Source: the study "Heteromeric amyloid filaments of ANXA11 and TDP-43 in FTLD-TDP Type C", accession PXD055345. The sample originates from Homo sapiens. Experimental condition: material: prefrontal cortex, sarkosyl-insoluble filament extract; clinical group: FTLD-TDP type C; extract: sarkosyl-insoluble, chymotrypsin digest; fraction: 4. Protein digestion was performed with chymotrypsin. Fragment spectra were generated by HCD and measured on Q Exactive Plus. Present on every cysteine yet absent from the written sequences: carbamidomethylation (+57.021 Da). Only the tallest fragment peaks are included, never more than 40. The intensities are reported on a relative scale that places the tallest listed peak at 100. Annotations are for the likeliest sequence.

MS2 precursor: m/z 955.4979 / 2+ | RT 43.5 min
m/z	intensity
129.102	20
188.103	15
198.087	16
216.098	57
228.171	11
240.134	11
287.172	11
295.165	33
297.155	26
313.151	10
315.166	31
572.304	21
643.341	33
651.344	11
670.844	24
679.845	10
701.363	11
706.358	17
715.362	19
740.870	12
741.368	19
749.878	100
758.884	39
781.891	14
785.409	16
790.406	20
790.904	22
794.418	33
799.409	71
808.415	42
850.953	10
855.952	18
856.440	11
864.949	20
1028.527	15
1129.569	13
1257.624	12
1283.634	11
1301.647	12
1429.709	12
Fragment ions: 295.17 [y2 +IY]; 216.10 [b2 +NT]; 315.17 [b3 +V]; 572.30 [b5 +KE]; 643.34 [b6 +A]; 1028.53 [b9 +KEQ]; 1129.57 [b10 +T]; 1257.62 [b12 +GA]; 679.85 [b13++ +T]; 1429.71 [b14 +A]; 715.36 [b14++]; 758.88 [b15++ +S]; 808.42 [b16++ +V]; 864.95 [b17++ +I]; 198.09 [b2-H2O]; 297.16 [b3-H2O]; 670.84 [b13-H2O++]; 706.36 [b14-H2O++]; 749.88 [b15-H2O++]; 799.41 [b16-H2O++]; 855.95 [b17-H2O++]; 856.44 [b17-NH3++]; 188.10 [a2]; 287.17 [a3]; 228.17 [internal-VK]
Proposed sequence: NTVKEAKEQTGATASVIY [99%]
Mods: none
Mass error: +1.0 ppm
Explained intensity: 75%
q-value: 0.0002
Protein: Succinate--CoA ligase [ADP/GDP-forming] subunit alpha, mitochondrial (SUCLG1, P53597)
Residues: 102-119
Measured neutral mass: 1908.981 Da
Residues the ladder does not order: N1-T2, K4-E5, K7-Q9, G11-A12